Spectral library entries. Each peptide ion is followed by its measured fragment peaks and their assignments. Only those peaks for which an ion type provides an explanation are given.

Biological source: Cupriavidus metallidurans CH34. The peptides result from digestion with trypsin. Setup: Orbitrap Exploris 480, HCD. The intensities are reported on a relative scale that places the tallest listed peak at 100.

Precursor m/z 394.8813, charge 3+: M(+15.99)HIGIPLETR
- 518.2920=100.0 [y_4]
- 175.1184=83.9 [y_1]
- 405.2094=76.7 [y_3]
- 615.3481=72.0 [y_5]
- 276.1667=71.6 [y_2]
- 308.1767=66.2 [y_5^2+]
- 568.2910=54.8 [b_5]
- 455.2064=47.7 [b_4]
- 285.0982=46.9 [b_2]
- 398.1848=37.3 [b_3]
- 540.2944=24.4 [a_5]
- 158.0921=18.7 [y_1-17]
- 221.1045=18.7 [b_2-64]
- 387.1991=15.0 [y_3-18]
- 268.1641=14.9 [int. GIP]
- 391.2067=14.6 [b_4-64]
- 334.1856=13.2 [b_3-64]
- 647.3269=10.3 [b_6-18]
- 504.2894=10.3 [b_5-64]
Match probability: 95%

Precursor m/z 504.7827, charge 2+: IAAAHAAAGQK
- 185.1280=100.0 [b_2]
- 545.3028=76.9 [y_6]
- 157.1331=75.6 [a_2]
- 129.1020=61.0 [y_1-18]
- 448.2394=57.3 [y_10^2+]
- 147.1126=50.4 [y_1]
- 341.6849=49.5 [y_7^2+]
- 110.0710=48.8 [immonium H]
- 256.1649=48.6 [b_3]
- 682.3622=44.5 [y_7]
- 824.4351=43.7 [y_9]
- 474.2667=41.3 [y_5]
- 412.7220=38.8 [y_9^2+]
- 130.0862=35.9 [y_1-17]
- 351.1772=31.6 [int. AAAH]
- 753.4008=31.5 [y_8]
- 377.2041=29.3 [y_8^2+]
- 895.4821=28.0 [y_10]
- 280.1409=26.5 [int. AAH]
- 209.1017=24.0 [int. AH]
- 143.0816=19.5 [int. AA]
- 403.2296=17.9 [y_4]
- 332.1925=17.1 [y_3]
- 535.2988=16.8 [b_6]
- 436.2649=15.0 [a_5]
- 258.1450=12.8 [y_2-17]
- 257.1241=12.6 [int. AGQ]
- 181.1080=12.0 [int. AH-28]
- 115.0866=11.0 [int. AA-28]
- 734.3970=10.6 [b_9]
- 464.2640=9.3 [b_5]
- 439.7239=8.8 [y_10-17^2+]
- 257.1613=8.8 [y_2-18]
- 327.2018=7.1 [b_4]
- 665.3340=7.0 [y_7-17]
Match probability: 99%

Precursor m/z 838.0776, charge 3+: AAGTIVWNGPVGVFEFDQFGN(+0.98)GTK
- 477.2297=100.0 [y_5]
- 1014.4518=91.0 [y_9]
- 624.2964=79.5 [y_6]
- 305.1818=78.1 [y_3]
- 867.3824=68.1 [y_8]
- 277.1173=66.8 [int. FE]
- 1290.5669=58.3 [y_11]
- 420.2085=55.1 [y_4]
- 1143.4955=51.8 [y_10]
- 283.1403=47.3 [b_4-18]
- 735.3312=43.1 [y_7-17]
- 249.1239=41.7 [int. FE-28]
- 752.3552=37.1 [y_7]
- 396.2234=36.2 [b_5-18]
- 495.2899=34.0 [b_6-18]
- 301.1531=32.4 [b_4]
- 414.2332=29.8 [b_5]
- 254.1497=29.1 [int. GPV]
- 244.0926=24.0 [int. DQ]
- 1125.4802=21.4 [y_10-18]
- 391.1579=20.5 [int. FDQ]
- 459.2178=19.4 [y_5-18]
- 513.3047=19.3 [b_6]
- 1446.6523=18.3 [y_13]
- 200.1028=16.8 [b_3]
- 248.1608=14.3 [y_2]
- 871.4336=13.2 [b_9 isotope]
- 197.1286=13.2 [int. PV]
- 734.3506=13.2 [y_7-18]
- 870.4351=12.6 [b_9]
- 1106.5723=12.6 [b_12-17]
- 1123.5896=11.6 [b_12]
- 849.3699=10.5 [y_8-18]
- 386.2411=10.4 [a_5]
- 485.3102=10.2 [a_6]
- 263.1031=10.2 [int. FD]
- 681.3749=10.2 [b_7-18]
- 699.3752=9.5 [b_7]
- 259.1071=9.4 [int. FE-18]
- 402.1947=9.3 [y_4-18]
- 311.1716=9.2 [int. GPVG]
- 997.4351=9.2 [y_9-17]
- 304.1668=8.7 [int. GVF]
- 287.1723=8.4 [y_3-18]
- 1222.6460=8.4 [b_13]
Match probability: 99%

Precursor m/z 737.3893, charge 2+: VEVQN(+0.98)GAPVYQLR
- 229.1179=100.0 [b_2]
- 1018.5289=87.9 [y_9]
- 775.4464=64.6 [y_6]
- 201.1233=53.1 [a_2]
- 903.5040=47.9 [y_8]
- 1146.5878=34.9 [y_10]
- 175.1187=18.9 [y_1]
- 228.1347=17.3 [int. VQ]
- 579.3246=16.9 [y_4]
- 1129.5676=16.7 [y_10-17]
- 846.4796=13.1 [y_7]
- 211.1076=13.1 [b_2-18]
- 1001.5081=12.7 [y_9-17]
- 1245.6544=10.5 [y_11]
- 388.2243=9.9 [y_6^2+]
- 328.1874=9.3 [b_3]
- 169.1337=7.7 [int. PV-28]
- 416.2597=6.6 [y_3]
- 678.3911=6.1 [y_5]
- 197.1290=5.5 [int. PV]
- 758.4158=5.4 [y_6-17]
- 357.1766=4.8 [int. EVQ]
- 244.0928=4.3 [int. QN(+0.98)]
- 288.2036=4.2 [y_2]
- 728.3844=4.0 [precursor-18^2+]
- 200.1394=3.4 [int. VQ-28]
- 488.2485=3.3 [int. PVYQ]
- 339.1672=3.1 [int. EVQ-18]
- 456.2430=2.8 [b_4]
Match probability: 99%